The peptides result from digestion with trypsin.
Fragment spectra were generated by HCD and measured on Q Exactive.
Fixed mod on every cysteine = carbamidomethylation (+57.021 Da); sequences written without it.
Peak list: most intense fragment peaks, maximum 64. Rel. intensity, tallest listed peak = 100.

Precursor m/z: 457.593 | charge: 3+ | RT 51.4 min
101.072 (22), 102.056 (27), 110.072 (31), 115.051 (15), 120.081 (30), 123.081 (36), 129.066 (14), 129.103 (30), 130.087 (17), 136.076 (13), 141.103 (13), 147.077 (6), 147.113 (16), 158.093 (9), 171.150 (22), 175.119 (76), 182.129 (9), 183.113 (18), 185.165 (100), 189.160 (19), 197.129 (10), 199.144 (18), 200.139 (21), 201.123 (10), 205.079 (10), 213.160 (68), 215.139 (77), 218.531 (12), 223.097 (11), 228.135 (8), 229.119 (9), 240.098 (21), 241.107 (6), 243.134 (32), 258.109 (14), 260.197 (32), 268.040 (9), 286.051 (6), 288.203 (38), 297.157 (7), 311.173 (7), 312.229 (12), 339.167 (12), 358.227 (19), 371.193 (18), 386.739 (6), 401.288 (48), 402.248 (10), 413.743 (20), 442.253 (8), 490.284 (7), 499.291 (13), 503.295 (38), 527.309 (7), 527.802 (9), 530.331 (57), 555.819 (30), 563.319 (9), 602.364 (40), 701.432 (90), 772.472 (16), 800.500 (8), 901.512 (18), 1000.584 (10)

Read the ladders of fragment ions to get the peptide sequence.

For the precursor at m/z 457.593 in charge state 3+, the neutral mass is 1369.757 Da.

For the y series, read from the C-terminus and start from water plus a proton (19.018):
y1 175.119: +156.101 = R
y2 288.203: +113.084 = L/I
y3 401.288: +113.085 = L/I
y4 530.331: +129.043 = E
y ion 772.472: +242.141 = tentatively E + L/I, or K + N, order unknown
y ion 901.512: +129.040 = E
y ion 1000.584: +99.072 = V
Subtracting the last y ion from MH+: 370.18 = an unresolved gap

The b-ion series, read from the N-terminus, with a start of 1.007 (one proton):
b2 243.134: +242.127 = tentatively E + L/I, or K + N, order unknown
b3 371.193: +128.059 = Q

Together the steps give <242.127>QVE<242.141>ELLR, with each open stretch written as its mass. I and L are not distinguished.

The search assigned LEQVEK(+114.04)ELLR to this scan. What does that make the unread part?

LE weighs 242.127, for the gap of 242.127.
K(+114.04) weighs 242.138, for the gap of 242.141.
Its calculated mass is 1369.757 Da, and the precursor gives 1369.757.

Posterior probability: 99%
Assigned peaks: immonium Q (101.07) | immonium E (102.06) | y_1-NH3 (158.09) | y_1 (175.12) | a_2 (215.14) | b_2 (243.13) | y_2 (288.20) | b_3 (371.19) | y_5++ (386.74) | y_3 (401.29) | y_6-H2O++ (442.25) | y_4 (530.33) | y_8-H2O++ (555.82) | y_5 (772.47) | y_6 (901.51) | y_7 (1000.58)